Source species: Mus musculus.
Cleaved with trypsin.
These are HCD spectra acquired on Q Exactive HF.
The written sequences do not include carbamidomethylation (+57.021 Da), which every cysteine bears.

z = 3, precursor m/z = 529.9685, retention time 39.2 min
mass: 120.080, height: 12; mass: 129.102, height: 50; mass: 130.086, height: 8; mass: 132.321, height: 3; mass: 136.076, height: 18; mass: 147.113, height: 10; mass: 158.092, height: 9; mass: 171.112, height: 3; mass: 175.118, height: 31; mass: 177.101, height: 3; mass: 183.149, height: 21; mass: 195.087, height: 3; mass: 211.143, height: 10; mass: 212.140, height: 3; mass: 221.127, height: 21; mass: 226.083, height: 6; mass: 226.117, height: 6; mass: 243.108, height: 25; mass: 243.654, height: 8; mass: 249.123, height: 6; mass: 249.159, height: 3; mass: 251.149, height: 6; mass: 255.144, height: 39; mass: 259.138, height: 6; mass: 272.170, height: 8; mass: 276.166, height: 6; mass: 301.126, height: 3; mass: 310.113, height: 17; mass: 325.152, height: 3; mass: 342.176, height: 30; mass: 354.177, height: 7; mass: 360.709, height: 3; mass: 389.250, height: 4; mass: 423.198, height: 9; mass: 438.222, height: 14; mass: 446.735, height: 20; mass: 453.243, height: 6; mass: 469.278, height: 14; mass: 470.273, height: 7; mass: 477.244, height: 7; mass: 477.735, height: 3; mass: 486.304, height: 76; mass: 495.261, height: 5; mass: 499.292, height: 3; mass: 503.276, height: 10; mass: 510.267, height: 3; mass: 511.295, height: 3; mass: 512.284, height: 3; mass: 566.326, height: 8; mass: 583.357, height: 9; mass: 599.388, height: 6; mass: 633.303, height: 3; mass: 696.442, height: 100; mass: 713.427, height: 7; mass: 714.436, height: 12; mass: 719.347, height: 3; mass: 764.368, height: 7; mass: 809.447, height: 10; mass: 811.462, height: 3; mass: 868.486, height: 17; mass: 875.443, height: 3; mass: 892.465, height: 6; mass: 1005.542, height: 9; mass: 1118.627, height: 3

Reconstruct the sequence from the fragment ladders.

Taking the precursor at m/z 529.9685 with its charge of 3+, we get a neutral mass of 1586.884 Da.

Beginning at water plus a proton (19.018), read the y ions from the C-terminus:
y1 175.118: +156.100 = R
y2 276.166: +101.048 = T
y3 389.250: +113.084 = L/I
y4 486.304: +97.054 = P
y5 599.388: +113.084 = L/I
y6 696.442: +97.054 = P
y7 811.462: +115.020 = D
y8 868.486: +57.024 = G
y9 1005.542: +137.056 = H
y10 1118.627: +113.085 = L/I
Gap between the last y ion and the whole peptide (MH+): 469.26 = a gap, not read here

b ladder as read from the N-terminus, with a proton (1.007) as the base:
b(n) 470.273: +469.266 = a gap, not read here
b(n) 583.357: +113.084 = L/I
b(n) 892.465: +309.108 = a gap, not read here

These singly charged ions give only part of the sequence: (469.266 Da)LHGDPLPLTR. Leu and Ile weigh the same, so both are written L.

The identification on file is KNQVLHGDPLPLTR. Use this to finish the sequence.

469.266 Da is KNQV, whose residues add up to 469.265.
Its calculated mass is 1586.889 Da, and the precursor gives 1586.884.

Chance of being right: 99%
Labelled peaks: {"158.09": "y1-17", "175.12": "y1", "177.10": "b3-18^2+", "183.15": "internal-PL-28", "195.09": "internal-HG", "211.14": "internal-PL", "226.12": "b2-17", "243.11": "internal-NQ", "243.65": "y4^2+", "251.15": "internal-LH", "259.14": "y2-17", "276.17": "y2", "310.11": "internal-HGD", "342.18": "internal-NQV", "354.18": "b3-17", "360.71": "b6^2+", "389.25": "y3", "423.20": "internal-LHGD", "438.22": "b8-17^2+", "446.74": "b8^2+", "453.24": "b4-17", "469.28": "y4-17", "470.27": "b4", "486.30": "y4", "495.26": "b9^2+", "503.28": "y9^2+", "566.33": "b5-17", "583.36": "b5", "599.39": "y5", "696.44": "y6", "811.46": "y7", "868.49": "y8", "875.44": "b8-17", "892.47": "b8", "1005.54": "y9", "1118.63": "y10"}